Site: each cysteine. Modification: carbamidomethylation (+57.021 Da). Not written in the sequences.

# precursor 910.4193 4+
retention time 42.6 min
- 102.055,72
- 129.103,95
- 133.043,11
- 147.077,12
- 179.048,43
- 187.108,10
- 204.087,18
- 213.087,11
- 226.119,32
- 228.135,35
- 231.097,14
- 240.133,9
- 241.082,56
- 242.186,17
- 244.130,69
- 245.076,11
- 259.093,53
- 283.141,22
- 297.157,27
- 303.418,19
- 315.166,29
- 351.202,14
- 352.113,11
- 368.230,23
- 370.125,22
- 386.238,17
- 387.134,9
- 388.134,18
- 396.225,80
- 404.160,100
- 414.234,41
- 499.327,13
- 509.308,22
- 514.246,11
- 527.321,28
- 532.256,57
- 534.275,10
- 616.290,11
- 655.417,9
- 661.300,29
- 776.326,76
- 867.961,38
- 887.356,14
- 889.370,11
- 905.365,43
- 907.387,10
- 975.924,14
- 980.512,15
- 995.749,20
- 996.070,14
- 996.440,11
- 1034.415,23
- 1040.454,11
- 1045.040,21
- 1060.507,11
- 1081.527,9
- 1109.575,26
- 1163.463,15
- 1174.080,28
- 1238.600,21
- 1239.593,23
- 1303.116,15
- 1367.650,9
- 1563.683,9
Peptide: GGLSVIKPPTDEQQQRPQEEEEEEEDEKPQC
Confidence: confident, 99%
Modifications: only the fixed ones
Elemental formula: C149H236N42O62S
Theoretical neutral mass: 3637.6326 Da
Explained intensity: 74%
Bonds covered: 18 of 30
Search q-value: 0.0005
Order taken from the database: G1-L3, P8-R16, P17-Q18, P29-Q30
Interpreted peaks:
- 102.055,72 E immonium
- 129.103,95 n/a
- 133.043,11 C(cam) immonium
- 147.077,12 n/a
- 179.048,43 y1
- 187.108,10 int SV
- 204.087,18 n/a
- 213.087,11 n/a
- 226.119,32 int PQ
- 228.135,35 b3
- 231.097,14 int EE-CO
- 240.133,9 n/a
- 241.082,56 int EE-H2O
- 242.186,17 int IK
- 244.130,69 n/a
- 245.076,11 int DE
- 259.093,53 int EE
- 283.141,22 n/a
- 297.157,27 b4-H2O
- 303.418,19 n/a
- 315.166,29 b4
- 351.202,14 n/a
- 352.113,11 n/a
- 368.230,23 b8-NH3++
- 370.125,22 int EEE-H2O
- 386.238,17 a5
- 387.134,9 y3-NH3
- 388.134,18 int EEE
- 396.225,80 b5-H2O
- 404.160,100 y3
- 414.234,41 b5
- 499.327,13 a6
- 509.308,22 b6-H2O
- 514.246,11 y4-H2O
- 527.321,28 b6
- 532.256,57 y4
- 534.275,10 n/a
- 616.290,11 n/a
- 655.417,9 b7
- 661.300,29 y5
- 776.326,76 y6
- 867.961,38 b16++
- 887.356,14 y7-H2O
- 889.370,11 n/a
- 905.365,43 y7
- 907.387,10 n/a
- 975.924,14 n/a
- 980.512,15 b18++
- 995.749,20 n/a
- 996.070,14 n/a
- 996.440,11 n/a
- 1034.415,23 y8
- 1040.454,11 n/a
- 1045.040,21 b19++
- 1060.507,11 n/a
- 1081.527,9 n/a
- 1109.575,26 b20++
- 1163.463,15 y9
- 1174.080,28 b21++
- 1238.600,21 b22++
- 1239.593,23 n/a
- 1303.116,15 b23++
- 1367.650,9 b24++
- 1563.683,9 n/a

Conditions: The digestion used trypsin. Fragmentation used: HCD.